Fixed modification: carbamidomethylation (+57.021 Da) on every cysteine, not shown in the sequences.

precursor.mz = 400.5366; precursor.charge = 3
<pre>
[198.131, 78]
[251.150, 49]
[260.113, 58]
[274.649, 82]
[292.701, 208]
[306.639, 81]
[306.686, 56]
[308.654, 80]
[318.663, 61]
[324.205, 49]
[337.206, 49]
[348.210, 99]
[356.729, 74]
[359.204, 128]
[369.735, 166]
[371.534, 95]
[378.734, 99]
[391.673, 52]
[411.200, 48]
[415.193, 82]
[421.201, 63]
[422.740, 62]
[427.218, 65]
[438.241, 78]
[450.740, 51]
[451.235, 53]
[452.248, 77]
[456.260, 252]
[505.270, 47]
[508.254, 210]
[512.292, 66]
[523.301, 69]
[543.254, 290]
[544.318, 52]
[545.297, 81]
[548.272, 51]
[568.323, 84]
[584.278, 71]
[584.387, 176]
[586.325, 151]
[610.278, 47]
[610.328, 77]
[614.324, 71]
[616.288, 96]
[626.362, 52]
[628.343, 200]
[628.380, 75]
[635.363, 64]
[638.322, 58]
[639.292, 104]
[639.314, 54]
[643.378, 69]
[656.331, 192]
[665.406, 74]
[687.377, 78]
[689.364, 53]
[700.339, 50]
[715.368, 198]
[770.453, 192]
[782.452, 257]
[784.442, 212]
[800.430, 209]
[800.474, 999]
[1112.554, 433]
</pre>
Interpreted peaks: 359.204: y3 +PSR, 456.260: y4 +P, 616.288: y5 +C, 450.740: y8²⁺ +GKV, 508.254: y9²⁺ +D, 1112.554: y10 +P, 421.201: b8²⁺, 548.272: y10-NH3²⁺
Assignment: SPDGKVCPPSR
Match probability: 0.99
Modifications: only the fixed ones
Formula: C49H82N16O17S
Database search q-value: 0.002
Protein match: NADH dehydrogenase subunit 7 (CHLRE_09g405850v5, Q6V9A8)
Protein positions: 362-372
Species: Chlamydomonas reinhardtii

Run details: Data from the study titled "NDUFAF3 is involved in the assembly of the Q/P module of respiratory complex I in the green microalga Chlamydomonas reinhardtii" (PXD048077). Taxon: Chlamydomonas reinhardtii. The sample: material: purified mitochondria; extract: immunoprecipitation eluate. Enzyme used for proteolysis: trypsin. MS instrument: Q Exactive.